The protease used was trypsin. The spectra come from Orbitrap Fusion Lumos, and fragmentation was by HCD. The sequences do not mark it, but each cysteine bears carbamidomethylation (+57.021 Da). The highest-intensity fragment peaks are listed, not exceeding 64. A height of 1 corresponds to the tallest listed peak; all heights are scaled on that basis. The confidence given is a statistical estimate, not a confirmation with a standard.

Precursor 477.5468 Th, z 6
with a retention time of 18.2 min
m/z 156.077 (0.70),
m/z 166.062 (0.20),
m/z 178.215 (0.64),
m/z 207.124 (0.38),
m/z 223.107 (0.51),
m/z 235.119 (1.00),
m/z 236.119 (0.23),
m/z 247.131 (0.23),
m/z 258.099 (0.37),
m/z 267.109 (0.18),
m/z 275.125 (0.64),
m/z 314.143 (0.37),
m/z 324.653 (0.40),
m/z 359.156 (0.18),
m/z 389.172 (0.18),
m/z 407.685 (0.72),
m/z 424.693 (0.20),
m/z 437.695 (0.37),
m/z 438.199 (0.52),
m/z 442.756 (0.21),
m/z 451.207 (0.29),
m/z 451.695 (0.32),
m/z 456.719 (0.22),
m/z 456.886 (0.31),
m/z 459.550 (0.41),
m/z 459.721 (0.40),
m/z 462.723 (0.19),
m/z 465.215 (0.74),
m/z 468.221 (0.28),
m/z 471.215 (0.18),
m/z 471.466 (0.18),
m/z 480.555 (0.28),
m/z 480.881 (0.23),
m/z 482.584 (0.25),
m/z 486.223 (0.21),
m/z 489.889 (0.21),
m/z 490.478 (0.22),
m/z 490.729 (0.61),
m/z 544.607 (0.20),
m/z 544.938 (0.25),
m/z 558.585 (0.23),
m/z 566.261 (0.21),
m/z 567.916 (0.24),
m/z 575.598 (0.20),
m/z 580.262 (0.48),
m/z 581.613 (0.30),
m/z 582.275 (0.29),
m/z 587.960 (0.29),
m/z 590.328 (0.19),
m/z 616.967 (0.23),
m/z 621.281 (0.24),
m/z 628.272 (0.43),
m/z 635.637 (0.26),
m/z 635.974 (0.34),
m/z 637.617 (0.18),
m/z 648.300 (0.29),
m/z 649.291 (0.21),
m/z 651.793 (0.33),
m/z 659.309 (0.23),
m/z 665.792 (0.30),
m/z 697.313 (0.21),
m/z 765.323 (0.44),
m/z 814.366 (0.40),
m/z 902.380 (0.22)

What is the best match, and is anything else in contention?
HHSHEHHPHGHHPHAHHPHEHGTH, probability 99%

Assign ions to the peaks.
156.077: y1
314.143: y3
451.207: y4
359.156: y6²⁺
814.366: y7
407.685: y7²⁺
580.262: y10²⁺
697.313: y12²⁺
465.215: y12³⁺
575.598: y15³⁺
621.281: y16³⁺
275.125: b2
765.323: b6
902.380: b7
451.695: b7²⁺
665.792: b11²⁺
489.889: b12³⁺
567.916: b14³⁺
247.131: a2
566.261: int. PHGHH

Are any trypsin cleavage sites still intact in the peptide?
Zero.

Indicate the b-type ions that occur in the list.
b2, b6, b7, b11, b12 and b14.

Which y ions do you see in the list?
y1, y3, y4, y6, y7, y10, y12, y15 and y16.

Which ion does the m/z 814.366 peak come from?
What appears at m/z 814.366 is y7, namely the last 7 residues (PHEHGTH), charge 1+.